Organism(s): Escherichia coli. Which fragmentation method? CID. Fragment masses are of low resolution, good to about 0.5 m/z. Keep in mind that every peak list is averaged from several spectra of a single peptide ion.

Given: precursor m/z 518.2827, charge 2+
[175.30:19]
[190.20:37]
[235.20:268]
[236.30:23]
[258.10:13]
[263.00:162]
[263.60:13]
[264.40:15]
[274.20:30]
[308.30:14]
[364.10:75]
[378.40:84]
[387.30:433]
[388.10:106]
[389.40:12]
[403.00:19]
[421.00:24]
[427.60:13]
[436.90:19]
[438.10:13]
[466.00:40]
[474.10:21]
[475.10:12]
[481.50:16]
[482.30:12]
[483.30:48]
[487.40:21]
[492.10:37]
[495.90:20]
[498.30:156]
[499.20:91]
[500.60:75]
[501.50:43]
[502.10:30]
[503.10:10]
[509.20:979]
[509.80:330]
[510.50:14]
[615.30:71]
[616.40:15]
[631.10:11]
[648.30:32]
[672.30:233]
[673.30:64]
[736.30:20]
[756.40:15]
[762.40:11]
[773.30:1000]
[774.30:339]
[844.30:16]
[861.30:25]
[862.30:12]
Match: YVTGVQNVR (confidence 99%)
Modifications: none | Calculated mass: 1034.5509 Da | Intensity explained: 78% | Cleavages seen: 6 of 8 | Protein's organism: Escherichia coli
Peak labels:
- 773.30: y7
- 509.20: prec-H2O++
- 387.30: y7++
- 774.30: y7 M+1
- 235.20: a2
- 672.30: y6
- 263.00: b2
- 498.30: y4-H2O
- 378.40: y7-H2O++
- 364.10: b3
- 615.30: y5
- 673.30: y6 M+1
- 648.30: b6
- 274.20: y2
- 502.10: b5-H2O
- 861.30: b8
- 421.00: b4
- 616.40: y5 M+1
- 862.30: b8 M+1
- 503.10: b5-H2O M+1